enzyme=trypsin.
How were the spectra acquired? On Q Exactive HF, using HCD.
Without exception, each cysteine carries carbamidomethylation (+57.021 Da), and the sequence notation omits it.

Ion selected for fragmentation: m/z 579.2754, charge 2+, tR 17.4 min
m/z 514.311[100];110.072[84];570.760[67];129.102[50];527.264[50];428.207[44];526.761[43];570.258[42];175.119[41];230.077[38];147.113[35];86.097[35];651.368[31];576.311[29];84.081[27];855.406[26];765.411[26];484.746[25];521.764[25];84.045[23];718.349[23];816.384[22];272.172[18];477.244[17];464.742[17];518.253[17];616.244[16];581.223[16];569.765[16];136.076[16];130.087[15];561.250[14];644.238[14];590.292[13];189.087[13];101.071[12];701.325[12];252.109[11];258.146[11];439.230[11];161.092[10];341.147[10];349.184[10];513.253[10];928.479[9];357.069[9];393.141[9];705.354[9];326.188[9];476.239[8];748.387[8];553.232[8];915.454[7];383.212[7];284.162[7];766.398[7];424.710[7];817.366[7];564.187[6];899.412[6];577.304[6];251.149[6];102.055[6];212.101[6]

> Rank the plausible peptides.
DNYNHPNKR [almost certain]

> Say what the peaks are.
immonium K-NH3 84.081
immonium H 110.072
immonium Y 136.076
y1 175.119
b2 230.077
y5(2+) 326.188
y6(2+) 383.212
b3 393.141
y7(2+) 464.742
y8-NH3(2+) 513.253
y4 514.311
y8(2+) 521.764
parent-NH3(2+) 570.760
a5 616.244
b5 644.238
y5 651.368
y6-NH3 748.387
y6 765.411
y7 928.479